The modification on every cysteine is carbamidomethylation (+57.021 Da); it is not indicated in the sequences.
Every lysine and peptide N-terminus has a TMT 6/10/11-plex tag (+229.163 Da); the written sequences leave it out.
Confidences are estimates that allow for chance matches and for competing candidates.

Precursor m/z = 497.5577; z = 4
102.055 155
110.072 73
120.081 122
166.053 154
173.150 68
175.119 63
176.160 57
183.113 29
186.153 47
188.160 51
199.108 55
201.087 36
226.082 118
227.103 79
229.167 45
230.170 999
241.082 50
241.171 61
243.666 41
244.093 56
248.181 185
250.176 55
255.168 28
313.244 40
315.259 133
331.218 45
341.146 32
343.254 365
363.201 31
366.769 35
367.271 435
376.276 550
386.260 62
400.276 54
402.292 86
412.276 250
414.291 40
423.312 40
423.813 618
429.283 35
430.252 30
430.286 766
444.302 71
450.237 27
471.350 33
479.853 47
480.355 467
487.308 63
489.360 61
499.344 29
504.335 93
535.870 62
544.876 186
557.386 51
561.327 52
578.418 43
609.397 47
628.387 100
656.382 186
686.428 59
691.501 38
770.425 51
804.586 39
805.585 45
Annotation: Imm-E (102.055), int. PE-CO (199.108), int. EN-H2O (226.082), int. PE (227.103), cleaved tag (230.170), int. EN (244.093), a1 (315.259), int. PEN (341.146), b1 (343.254), y2^2 (367.271), y1 (376.276), a2 (402.292), b2-H2O (412.276), y3^2 (423.813), b2 (430.286), int. LK (471.350), y4^2 (480.355), a3 (499.344), y5-H2O^2 (535.870), y5^2 (544.876), y6^2 (609.397), a4 (628.387), b4 (656.382), b5 (770.425)
Best hit: LSPENEELLKK (0.99)
Intensity explained: 72% | Source protein: ATP synthase subunit alpha, chloroplastic (atpA, Q4G397) | Location: 482-492 | Order taken from the database: P3-E4

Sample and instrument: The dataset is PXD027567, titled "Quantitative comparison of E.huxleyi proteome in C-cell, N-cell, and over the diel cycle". The sample derives from Emiliania huxleyi. Protein cleavage by trypsin. These are HCD spectra acquired on Q Exactive HF.